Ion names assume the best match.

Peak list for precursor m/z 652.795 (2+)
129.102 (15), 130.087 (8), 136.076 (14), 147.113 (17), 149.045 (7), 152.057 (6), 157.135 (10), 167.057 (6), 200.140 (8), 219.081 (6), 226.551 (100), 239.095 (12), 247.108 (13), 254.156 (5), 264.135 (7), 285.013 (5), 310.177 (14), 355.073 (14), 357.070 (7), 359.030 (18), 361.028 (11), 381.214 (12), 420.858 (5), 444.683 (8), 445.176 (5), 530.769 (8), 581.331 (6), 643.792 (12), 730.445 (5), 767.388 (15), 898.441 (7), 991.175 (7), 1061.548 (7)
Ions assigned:
* 147.113 = y1 +K
* 310.177 = y2 +Y
* 381.214 = y3 +A
* 581.331 = y5 +TV
* 767.388 = y7 +DA
* 898.441 = y8 +M
* 129.102 = y1-H2O
* 130.087 = y1-NH3
* 264.135 = a2
* 643.792 = prec-H2O²⁺
* 136.076 = immonium Y
Plausible peptides:
1) QYDMDATVAYK (99%)
Modified residues: none
Chemical formula: C57H85N13O20S
Theoretical neutral mass: 1303.5755 Da
Residues the ladder does not order: Q1-D3, D5-A6, T7-V8

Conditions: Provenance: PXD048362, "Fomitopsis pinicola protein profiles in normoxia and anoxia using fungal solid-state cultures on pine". The analysed material came from Fomitopsis pinicola. The protease here was trypsin. Instrument: Orbitrap Exploris 480.